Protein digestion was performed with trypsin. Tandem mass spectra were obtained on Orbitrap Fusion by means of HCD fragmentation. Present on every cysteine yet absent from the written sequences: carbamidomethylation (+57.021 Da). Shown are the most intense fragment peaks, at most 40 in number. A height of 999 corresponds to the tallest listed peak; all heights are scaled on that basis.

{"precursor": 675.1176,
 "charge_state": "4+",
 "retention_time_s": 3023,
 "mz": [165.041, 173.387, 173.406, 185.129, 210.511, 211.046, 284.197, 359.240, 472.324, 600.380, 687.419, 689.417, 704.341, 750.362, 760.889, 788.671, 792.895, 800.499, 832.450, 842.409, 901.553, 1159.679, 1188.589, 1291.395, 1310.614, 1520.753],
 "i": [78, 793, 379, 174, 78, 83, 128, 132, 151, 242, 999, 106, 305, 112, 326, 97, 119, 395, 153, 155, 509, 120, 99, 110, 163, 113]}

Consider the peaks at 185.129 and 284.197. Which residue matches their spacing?
The residue mass of valine (V) is 99.068, which matches the gap of 99.068.

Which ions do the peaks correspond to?
  687.419 y6
  901.553 y8
  800.499 y7
  760.889 b14++
  704.341 b13++
  600.380 y5
  185.129 b2
  1310.614 b12
  842.409 b15++
  472.324 y4
  359.240 y3
  284.197 b3
  1159.679 y10-H2O
  1520.753 b14

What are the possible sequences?
IAVVEGEPDRDEPIYLTISQLIAR - 99%

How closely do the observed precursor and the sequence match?
The computed m/z is 675.1169; the error is therefore +1.0 ppm.

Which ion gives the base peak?
m/z 687.419, ion y6, the last 6 residues (SQLIAR), charge 1+.